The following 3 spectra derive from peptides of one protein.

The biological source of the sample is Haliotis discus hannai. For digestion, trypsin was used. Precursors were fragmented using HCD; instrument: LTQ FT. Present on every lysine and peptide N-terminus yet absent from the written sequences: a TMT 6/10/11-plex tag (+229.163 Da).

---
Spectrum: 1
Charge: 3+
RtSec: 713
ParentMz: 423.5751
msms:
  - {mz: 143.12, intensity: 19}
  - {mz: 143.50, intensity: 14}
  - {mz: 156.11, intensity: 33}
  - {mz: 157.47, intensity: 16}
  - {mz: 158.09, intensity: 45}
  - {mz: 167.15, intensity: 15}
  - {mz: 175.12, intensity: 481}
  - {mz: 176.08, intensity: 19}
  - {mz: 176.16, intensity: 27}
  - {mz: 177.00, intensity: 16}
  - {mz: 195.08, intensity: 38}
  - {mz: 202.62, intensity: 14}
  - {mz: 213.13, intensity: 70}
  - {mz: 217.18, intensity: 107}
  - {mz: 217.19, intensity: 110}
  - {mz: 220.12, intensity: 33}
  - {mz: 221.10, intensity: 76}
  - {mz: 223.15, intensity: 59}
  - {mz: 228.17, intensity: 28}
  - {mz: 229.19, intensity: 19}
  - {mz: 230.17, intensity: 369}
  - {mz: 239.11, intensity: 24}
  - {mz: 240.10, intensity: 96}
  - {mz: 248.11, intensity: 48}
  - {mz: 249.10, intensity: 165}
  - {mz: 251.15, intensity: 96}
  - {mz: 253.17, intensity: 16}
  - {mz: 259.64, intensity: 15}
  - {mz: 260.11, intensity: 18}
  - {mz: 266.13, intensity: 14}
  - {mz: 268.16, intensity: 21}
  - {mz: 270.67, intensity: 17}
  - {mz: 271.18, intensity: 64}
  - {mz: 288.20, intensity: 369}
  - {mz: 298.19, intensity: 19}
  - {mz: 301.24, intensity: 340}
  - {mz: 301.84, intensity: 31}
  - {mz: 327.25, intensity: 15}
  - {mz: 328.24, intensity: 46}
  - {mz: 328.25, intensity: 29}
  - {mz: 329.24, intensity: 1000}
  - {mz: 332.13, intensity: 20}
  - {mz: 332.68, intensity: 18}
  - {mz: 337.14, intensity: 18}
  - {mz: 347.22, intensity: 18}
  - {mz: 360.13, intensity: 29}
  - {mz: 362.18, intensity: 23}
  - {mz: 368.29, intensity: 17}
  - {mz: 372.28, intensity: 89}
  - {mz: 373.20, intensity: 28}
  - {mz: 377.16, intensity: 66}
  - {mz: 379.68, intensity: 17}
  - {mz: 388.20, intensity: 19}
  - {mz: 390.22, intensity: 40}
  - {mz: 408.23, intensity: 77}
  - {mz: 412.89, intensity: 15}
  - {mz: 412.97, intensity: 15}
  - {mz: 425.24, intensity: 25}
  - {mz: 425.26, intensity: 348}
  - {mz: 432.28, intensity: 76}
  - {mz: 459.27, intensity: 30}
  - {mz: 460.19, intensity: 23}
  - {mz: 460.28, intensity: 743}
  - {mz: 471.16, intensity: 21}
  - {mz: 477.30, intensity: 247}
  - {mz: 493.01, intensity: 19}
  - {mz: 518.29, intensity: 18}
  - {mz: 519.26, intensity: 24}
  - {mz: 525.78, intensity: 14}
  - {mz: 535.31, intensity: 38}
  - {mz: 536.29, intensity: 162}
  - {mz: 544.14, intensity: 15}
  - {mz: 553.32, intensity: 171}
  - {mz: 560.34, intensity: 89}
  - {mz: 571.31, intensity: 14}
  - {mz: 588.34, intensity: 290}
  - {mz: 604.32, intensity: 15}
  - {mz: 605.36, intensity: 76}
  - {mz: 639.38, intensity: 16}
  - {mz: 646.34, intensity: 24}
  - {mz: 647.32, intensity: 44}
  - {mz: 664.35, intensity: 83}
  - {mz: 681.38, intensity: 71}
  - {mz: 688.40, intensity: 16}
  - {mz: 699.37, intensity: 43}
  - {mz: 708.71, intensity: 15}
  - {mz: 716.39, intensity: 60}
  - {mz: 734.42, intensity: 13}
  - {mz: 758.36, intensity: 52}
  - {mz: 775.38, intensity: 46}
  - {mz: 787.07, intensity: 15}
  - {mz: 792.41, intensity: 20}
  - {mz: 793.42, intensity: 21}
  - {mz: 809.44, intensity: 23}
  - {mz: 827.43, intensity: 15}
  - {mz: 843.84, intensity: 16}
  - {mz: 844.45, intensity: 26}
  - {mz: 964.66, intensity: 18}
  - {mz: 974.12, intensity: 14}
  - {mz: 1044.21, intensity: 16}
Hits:
1. VMQQQHLR (0.99)
Peak identities: [(158.09, "y(1)-NH3"), (175.12, "y(1)"), (213.13, "y(3)++"), (223.15, "int HL-CO"), (230.17, "whole tag"), (251.15, "int HL"), (260.11, "int MQ"), (266.13, "int QH"), (271.18, "y(2)-NH3"), (288.20, "y(2)"), (301.24, "a(1)"), (329.24, "b(1)"), (332.68, "y(5)-NH3++"), (408.23, "y(3)-NH3"), (425.26, "y(3)"), (432.28, "a(2)"), (460.28, "b(2)"), (535.31, "y(4)-H2O"), (536.29, "y(4)-NH3"), (553.32, "y(4)"), (560.34, "a(3)"), (571.31, "b(3)-NH3"), (588.34, "b(3)"), (664.35, "y(5)-NH3"), (681.38, "y(5)"), (688.40, "a(4)"), (699.37, "b(4)-NH3"), (716.39, "b(4)"), (792.41, "y(6)-NH3"), (809.44, "y(6)"), (827.43, "b(5)-NH3"), (844.45, "b(5)")]

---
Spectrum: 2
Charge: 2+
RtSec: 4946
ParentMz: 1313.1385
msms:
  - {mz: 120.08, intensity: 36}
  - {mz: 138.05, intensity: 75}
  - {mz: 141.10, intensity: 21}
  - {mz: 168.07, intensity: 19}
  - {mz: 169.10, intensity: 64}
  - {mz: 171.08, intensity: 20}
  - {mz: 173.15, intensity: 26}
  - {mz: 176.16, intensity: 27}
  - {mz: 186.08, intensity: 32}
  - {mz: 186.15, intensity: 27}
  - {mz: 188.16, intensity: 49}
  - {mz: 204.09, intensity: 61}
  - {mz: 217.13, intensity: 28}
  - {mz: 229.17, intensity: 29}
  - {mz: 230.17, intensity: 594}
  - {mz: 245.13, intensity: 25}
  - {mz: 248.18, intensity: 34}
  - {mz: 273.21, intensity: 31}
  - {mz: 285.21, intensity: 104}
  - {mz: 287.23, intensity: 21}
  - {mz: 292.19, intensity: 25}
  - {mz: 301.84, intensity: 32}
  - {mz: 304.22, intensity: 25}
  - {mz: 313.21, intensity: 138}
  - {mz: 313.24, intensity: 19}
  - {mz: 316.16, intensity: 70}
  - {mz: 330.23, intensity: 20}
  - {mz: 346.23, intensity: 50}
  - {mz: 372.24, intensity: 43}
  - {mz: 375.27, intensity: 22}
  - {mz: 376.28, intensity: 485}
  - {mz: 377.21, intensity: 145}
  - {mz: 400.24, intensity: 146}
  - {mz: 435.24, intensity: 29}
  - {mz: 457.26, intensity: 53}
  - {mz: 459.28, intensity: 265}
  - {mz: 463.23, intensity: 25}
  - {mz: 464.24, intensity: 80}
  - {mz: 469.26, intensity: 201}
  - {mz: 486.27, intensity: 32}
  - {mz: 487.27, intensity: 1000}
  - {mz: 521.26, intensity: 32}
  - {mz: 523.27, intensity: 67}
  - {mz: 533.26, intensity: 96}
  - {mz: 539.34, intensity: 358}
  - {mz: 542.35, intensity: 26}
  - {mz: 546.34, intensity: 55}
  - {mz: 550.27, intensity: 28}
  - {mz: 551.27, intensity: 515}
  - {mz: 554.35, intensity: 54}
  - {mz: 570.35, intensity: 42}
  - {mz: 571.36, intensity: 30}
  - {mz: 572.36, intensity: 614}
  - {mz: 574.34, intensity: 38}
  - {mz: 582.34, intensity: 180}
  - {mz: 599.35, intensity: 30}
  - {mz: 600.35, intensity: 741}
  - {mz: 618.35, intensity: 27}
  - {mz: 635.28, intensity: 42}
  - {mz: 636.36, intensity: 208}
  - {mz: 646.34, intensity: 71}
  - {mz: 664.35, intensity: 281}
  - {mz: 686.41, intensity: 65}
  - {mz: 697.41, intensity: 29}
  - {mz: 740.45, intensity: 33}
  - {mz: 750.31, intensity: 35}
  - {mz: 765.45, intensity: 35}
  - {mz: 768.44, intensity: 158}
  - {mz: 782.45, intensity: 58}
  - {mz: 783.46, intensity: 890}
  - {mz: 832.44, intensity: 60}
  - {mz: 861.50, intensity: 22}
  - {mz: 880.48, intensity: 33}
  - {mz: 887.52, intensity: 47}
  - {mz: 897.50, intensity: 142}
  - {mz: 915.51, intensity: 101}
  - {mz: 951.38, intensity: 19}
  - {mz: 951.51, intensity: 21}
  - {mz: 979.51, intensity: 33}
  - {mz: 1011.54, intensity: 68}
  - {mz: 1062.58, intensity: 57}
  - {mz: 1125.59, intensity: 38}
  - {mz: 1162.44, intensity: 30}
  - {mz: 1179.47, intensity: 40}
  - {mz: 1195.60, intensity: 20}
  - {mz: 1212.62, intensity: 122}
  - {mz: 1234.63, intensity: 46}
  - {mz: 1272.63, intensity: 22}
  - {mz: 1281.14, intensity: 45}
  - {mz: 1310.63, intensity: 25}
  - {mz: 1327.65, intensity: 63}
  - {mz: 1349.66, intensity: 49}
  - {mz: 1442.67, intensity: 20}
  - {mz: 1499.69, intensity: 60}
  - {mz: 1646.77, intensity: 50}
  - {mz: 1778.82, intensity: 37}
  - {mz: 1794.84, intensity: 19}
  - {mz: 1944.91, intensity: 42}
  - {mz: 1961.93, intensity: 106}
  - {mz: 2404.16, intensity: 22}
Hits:
1. M[Oxidation]SSIPAFFGDDSNNNPFYK (0.99)
Peak identities: [(120.08, "F immonium"), (230.17, "whole tag"), (316.16, "int PAF"), (376.28, "y(1)"), (377.21, "b(1)"), (400.24, "b(2)-CH4SO"), (463.23, "int PAFF"), (464.24, "b(2)"), (487.27, "b(3)-CH4SO"), (523.27, "a(3)"), (533.26, "b(3)-H2O"), (539.34, "y(2)"), (551.27, "b(3)"), (600.35, "b(4)-CH4SO"), (635.28, "int PAFFGD"), (636.36, "a(4)"), (646.34, "b(4)-H2O"), (664.35, "b(4)"), (686.41, "y(3)"), (697.41, "b(5)-CH4SO"), (765.45, "y(4)-H2O"), (768.44, "b(6)-CH4SO"), (783.46, "y(4)"), (832.44, "b(6)"), (880.48, "y(5)-NH3"), (897.50, "y(5)"), (915.51, "b(7)-CH4SO"), (951.51, "a(7)"), (979.51, "b(7)"), (1011.54, "y(6)"), (1062.58, "b(8)-CH4SO"), (1125.59, "y(7)"), (1195.60, "y(8)-NH3"), (1212.62, "y(8)"), (1234.63, "b(10)-CH4SO"), (1281.14, "prec-CH4SO++"), (1310.63, "y(9)-NH3"), (1327.65, "y(9)"), (1349.66, "b(11)-CH4SO"), (1442.67, "y(10)"), (1499.69, "y(11)"), (1646.77, "y(12)"), (1778.82, "b(15)-CH4SO"), (1944.91, "y(15)-NH3"), (1961.93, "y(15)")]

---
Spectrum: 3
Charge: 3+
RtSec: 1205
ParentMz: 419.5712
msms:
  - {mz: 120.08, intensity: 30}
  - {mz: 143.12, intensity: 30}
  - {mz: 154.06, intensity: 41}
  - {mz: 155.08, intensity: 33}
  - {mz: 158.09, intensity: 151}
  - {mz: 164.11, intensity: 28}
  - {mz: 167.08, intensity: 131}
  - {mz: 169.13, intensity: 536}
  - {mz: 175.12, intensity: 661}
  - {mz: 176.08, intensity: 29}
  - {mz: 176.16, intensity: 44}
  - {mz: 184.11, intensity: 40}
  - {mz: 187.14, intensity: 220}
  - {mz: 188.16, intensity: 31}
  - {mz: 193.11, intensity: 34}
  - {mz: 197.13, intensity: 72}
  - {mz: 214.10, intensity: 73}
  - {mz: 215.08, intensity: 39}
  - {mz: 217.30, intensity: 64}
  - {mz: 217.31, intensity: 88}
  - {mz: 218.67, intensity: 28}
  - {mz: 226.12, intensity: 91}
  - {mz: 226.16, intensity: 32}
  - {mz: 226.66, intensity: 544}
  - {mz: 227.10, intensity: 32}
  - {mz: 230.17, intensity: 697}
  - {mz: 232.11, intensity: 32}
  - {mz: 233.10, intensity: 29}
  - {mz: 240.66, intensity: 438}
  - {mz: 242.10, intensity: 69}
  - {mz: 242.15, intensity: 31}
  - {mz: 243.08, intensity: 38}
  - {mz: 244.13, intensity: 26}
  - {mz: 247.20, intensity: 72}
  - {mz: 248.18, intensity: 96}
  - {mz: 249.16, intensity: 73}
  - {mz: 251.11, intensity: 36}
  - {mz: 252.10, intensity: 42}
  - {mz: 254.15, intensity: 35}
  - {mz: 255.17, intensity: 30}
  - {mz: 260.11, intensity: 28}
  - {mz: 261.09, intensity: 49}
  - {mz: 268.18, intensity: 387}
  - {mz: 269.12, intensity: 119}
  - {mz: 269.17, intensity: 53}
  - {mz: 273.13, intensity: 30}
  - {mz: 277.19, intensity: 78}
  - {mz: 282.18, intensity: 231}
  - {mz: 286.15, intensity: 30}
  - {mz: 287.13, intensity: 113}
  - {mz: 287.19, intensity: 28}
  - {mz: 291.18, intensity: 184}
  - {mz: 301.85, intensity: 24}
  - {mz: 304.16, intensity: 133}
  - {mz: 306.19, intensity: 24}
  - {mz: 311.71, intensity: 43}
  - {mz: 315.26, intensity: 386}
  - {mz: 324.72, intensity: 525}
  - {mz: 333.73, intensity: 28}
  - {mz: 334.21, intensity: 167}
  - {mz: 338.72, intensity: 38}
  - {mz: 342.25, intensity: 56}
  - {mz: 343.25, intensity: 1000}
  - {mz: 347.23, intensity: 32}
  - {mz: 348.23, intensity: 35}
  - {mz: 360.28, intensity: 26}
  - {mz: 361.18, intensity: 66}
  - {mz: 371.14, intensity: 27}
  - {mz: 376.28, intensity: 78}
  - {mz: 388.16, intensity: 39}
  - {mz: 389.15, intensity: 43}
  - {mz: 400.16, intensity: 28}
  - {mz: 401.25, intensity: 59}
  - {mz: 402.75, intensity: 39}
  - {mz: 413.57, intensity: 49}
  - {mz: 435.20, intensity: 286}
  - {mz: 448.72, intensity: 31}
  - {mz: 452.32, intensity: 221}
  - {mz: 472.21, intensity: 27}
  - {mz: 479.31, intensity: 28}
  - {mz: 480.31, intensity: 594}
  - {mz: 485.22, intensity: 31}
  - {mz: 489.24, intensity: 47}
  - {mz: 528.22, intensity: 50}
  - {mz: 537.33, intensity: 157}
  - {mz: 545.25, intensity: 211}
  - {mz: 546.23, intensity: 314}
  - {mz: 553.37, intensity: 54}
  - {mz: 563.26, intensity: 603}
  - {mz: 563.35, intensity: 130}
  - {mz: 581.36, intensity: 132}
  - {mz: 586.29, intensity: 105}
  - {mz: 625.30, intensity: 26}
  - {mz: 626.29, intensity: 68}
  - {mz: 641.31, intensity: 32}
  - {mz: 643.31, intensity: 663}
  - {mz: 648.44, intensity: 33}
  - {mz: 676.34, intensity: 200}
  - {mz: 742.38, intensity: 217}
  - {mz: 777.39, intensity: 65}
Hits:
1. LHTIQMER (0.99)
Peak identities: [(158.09, "y(1)-NH3"), (175.12, "y(1)"), (226.12, "y(5)+++"), (230.17, "whole tag"), (232.11, "int QM-CO"), (233.10, "int ME-CO"), (240.66, "b(2)++"), (242.15, "int IQ"), (243.08, "int ME-H2O"), (260.11, "int QM"), (261.09, "int ME"), (273.13, "y(4)-H2O++"), (282.18, "b(3)-H2O++"), (286.15, "y(2)-H2O"), (287.13, "y(2)-NH3"), (291.18, "b(3)++"), (304.16, "y(2)"), (315.26, "a(1)"), (338.72, "b(4)-H2O++"), (343.25, "b(1)"), (371.14, "int QME-H2O"), (389.15, "int QME"), (402.75, "b(5)-H2O++"), (413.57, "prec-H2O+++"), (435.20, "y(3)"), (448.72, "y(7)-H2O++"), (452.32, "a(2)"), (480.31, "b(2)"), (545.25, "y(4)-H2O"), (546.23, "y(4)-NH3"), (553.37, "a(3)"), (563.26, "y(4)"), (563.35, "b(3)-H2O"), (581.36, "b(3)"), (676.34, "y(5)"), (777.39, "y(6)")]

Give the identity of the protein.
Hemocyanin type 1 (A0A7R6RYX0).